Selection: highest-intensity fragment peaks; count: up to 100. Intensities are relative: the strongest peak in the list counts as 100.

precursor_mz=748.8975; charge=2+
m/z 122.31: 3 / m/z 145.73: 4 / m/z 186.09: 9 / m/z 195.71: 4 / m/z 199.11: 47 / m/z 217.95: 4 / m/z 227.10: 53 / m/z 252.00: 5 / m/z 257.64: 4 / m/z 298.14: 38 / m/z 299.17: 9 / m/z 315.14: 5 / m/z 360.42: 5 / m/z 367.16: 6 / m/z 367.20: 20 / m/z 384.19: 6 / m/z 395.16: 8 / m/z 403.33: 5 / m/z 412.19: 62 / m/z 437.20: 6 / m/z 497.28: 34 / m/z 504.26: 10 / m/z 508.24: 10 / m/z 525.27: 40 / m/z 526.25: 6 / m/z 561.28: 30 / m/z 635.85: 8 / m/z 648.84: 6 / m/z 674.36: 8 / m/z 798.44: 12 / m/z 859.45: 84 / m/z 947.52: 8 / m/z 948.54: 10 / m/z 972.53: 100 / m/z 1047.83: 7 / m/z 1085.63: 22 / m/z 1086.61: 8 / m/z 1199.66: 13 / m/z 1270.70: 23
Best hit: PEANILGQIGHGYK
Chance of being right: 99%
Modifications: none | Chemical formula: C67H105N19O20 | Protein match: Short/branched chain specific acyl-CoA dehydrogenase, mitochondrial (ACADSB, P45954) | Protein positions: 271-284
Fragment matches: 186.09 [internal-AN], 199.11 [a2+], 227.10 [b2+], 298.14 [b3+], 299.17 [internal-ANI], 367.20 [y3+], 384.19 [a4+], 395.16 [b4-NH3+], 412.19 [b4+], 497.28 [a5+], 504.26 [y4+], 508.24 [b5-NH3+], 525.27 [b5+], 561.28 [y5+], 635.85 [y12++], 674.36 [y6+], 859.45 [y8+], 972.53 [y9+], 1085.63 [y10+], 1199.66 [y11+], 1270.70 [y12+]

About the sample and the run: The analysed material came from Homo sapiens. The peptide ions were fragmented by HCD.